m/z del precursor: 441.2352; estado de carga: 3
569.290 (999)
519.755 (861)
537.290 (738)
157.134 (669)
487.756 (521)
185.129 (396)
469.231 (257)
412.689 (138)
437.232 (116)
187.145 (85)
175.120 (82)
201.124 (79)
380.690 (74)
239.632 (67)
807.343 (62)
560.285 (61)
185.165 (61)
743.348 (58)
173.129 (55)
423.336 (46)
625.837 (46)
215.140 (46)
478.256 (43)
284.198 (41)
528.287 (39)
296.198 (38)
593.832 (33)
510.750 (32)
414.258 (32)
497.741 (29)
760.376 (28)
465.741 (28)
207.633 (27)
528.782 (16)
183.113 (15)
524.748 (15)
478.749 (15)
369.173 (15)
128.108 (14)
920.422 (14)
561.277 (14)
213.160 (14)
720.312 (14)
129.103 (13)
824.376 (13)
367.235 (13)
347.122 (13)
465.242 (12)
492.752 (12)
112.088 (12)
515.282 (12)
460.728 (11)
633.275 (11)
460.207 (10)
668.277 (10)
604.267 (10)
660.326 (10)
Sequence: ALVTLSSGDM[+15.9949]RR
Reliability: high
Modifications: oxidation on M10; Chemical formula: C53H96N18O19S; Matched intensity: 93%; Backbone bonds with an ion: 8 of 11; Source protein: Replication factor C subunit 5 (RFC5, P40937); Location: 204-215; Organism: Homo sapiens; Neutral mass: 1320.684 Da; Residues the ladder does not order: S7-D9, M10-R11
Fragment annotation: imm(R-NH3) = 112.088 | a2 = 157.134 | int(VT-CO) = 173.129 | y1 = 175.120 | int(VT-H2O) = 183.113 | b2 = 185.129 | int(LV-CO) = 185.165 | int(TL-CO) = 187.145 | int(VT) = 201.124 | y3-CH4SO(2+) = 207.633 | int(LV) = 213.160 | int(TL) = 215.140 | y3(2+) = 239.632 | b3 = 284.198 | int(SSGD) = 347.122 | b4-H2O = 367.235 | y6(2+) = 369.173 | y7-CH4SO(2+) = 380.690 | y7(2+) = 412.689 | y3-CH4SO = 414.258 | y8-CH4SO(2+) = 437.232 | y8(2+) = 469.231 | y3 = 478.256 | y9-CH4SO(2+) = 487.756 | y9-H2O(2+) = 510.750 | y9(2+) = 519.755 | y10-CH4SO(2+) = 537.290 | y10-H2O(2+) = 560.285 | y10(2+) = 569.290 | y11-CH4SO(2+) = 593.832 | y11(2+) = 625.837 | y5-NH3 = 633.275 | y6-NH3 = 720.312 | y7-CH4SO = 760.376 | y7-NH3 = 807.343 | y7 = 824.376 | y8-NH3 = 920.422

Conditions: The sample analysed here came from Homo sapiens. Enzymatic digestion was performed using trypsin. Fragmentation method: HCD.